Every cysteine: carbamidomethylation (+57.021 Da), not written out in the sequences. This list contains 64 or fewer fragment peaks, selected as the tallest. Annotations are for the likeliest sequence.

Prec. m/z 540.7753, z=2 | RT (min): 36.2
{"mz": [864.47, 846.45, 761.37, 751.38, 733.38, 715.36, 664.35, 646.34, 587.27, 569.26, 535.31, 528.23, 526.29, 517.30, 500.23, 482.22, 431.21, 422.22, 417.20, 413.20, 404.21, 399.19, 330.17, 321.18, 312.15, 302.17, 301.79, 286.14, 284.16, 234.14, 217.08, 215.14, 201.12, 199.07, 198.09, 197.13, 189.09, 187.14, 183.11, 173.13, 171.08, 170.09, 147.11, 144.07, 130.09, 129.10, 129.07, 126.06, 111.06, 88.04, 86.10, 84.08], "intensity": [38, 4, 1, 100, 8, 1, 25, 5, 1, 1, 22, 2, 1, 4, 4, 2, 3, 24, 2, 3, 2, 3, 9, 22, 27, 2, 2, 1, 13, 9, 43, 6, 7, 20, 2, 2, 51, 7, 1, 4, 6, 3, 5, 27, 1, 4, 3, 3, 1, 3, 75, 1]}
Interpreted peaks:
m/z 147.11: y1 +K
m/z 234.14: y2 +S
m/z 321.18: y3 +S
m/z 422.22: y4 +T
m/z 535.31: y5 +L
m/z 664.35: y6 +E
m/z 751.38: y7 +S
m/z 864.47: y8 +L
m/z 217.08: b2 +DT
m/z 330.17: b3 +L
m/z 417.20: b4 +S
m/z 129.10: y1-H2O
m/z 130.09: y1-NH3
m/z 404.21: y4-H2O
m/z 517.30: y5-H2O
m/z 646.34: y6-H2O
m/z 733.38: y7-H2O
m/z 846.45: y8-H2O
m/z 199.07: b2-H2O
m/z 312.15: b3-H2O
m/z 399.19: b4-H2O
m/z 528.23: b5-H2O
m/z 88.04: a1
m/z 189.09: a2
m/z 302.17: a3
m/z 173.13: internal LS-CO
m/z 183.11: internal LS-H2O
m/z 187.14: internal TL-CO
m/z 197.13: internal TL-H2O
m/z 201.12: internal LS
m/z 215.14: internal TL
m/z 431.21: internal TLSE
m/z 84.08: immonium K-NH3
m/z 86.10: immonium L/I
ID: DTLSELTSSK [firm]
Mods: none | Elemental formula: C44H77N11O20 | Precursor error: +1.3 ppm | Share of listed intensity explained: 87% | From protein: Uncharacterized protein (SMACR_00612, A0A8S8ZL82) | Residues: 10-19 | Taxon: Sordaria macrospora | Neutral mass: 1079.536 Da

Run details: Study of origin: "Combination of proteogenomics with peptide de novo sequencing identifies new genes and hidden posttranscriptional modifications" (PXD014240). The analysed material came from Sordaria macrospora. Recorded for this sample: strain: R19027 (wild type); genotype: wild type; genome: PRJNA391581; material: mycelium; time: 7 days; medium: BMM liquid medium; method: trypsin digestion, pH 8. Digestion enzyme: trypsin.